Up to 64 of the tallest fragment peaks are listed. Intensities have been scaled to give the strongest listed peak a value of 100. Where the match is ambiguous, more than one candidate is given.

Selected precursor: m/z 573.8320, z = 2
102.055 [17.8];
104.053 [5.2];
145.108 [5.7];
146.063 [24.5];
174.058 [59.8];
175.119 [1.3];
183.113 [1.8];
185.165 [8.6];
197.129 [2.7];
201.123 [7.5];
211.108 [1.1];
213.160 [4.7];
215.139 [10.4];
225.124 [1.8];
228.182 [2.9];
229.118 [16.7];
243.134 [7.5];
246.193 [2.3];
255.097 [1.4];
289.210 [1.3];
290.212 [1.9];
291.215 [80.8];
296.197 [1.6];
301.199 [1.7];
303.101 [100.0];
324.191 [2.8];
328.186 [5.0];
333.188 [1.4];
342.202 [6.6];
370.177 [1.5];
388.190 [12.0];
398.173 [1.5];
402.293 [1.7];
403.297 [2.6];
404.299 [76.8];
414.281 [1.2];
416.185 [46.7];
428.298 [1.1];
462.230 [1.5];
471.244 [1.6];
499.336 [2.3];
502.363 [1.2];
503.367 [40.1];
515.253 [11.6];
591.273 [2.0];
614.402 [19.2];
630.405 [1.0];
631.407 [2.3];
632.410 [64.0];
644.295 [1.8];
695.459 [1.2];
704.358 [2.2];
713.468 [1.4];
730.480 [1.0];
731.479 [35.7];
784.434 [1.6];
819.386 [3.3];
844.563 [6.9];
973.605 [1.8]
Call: (+42.01)-MELVEVLK(+144.10) [0.99]
Modified residues: acetylation on the N-terminus and an iTRAQ 4-plex tag on K8
Theoretical neutral mass: 1145.6488 Da
Precursor error: +0.6 ppm
Share of listed intensity explained: 93%
Backbone bonds with an ion: 7 of 7
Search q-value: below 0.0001
Source protein: NADH dehydrogenase [ubiquinone] 1 alpha subcomplex subunit 12 (Ndufa12, Q7TMF3)
Protein positions: 1-8
Measured neutral mass: 1145.649 Da
Residues whose order the peaks leave open: none
Peak identities:
102.055 → Imm-E
104.053 → Imm-M
145.108 → whole tag
146.063 → a1
174.058 → b1
185.165 → internal LV-28
201.123 → internal VE-28
211.108 → internal VE-18
213.160 → internal LV
215.139 → internal EL-28
225.124 → internal EL-18
229.118 → internal VE
243.134 → internal EL
291.215 → y1
303.101 → b2
324.191 → internal ELV-18
328.186 → internal VEV
342.202 → internal ELV
388.190 → a3
398.173 → b3-18
404.299 → y2
416.185 → b3
471.244 → internal ELVE
503.367 → y3
515.253 → b4
614.402 → y4-18
632.410 → y4
644.295 → b5
713.468 → y5-18
731.479 → y5
844.563 → y6
973.605 → y7

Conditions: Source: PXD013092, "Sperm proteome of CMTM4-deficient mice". Sample species: Mus musculus. Conditions of this sample: material: sperm; itraq mix: Cmtm4 knockout and wild type. Digestion of the proteins employed trypsin. MS/MS acquired on Q Exactive.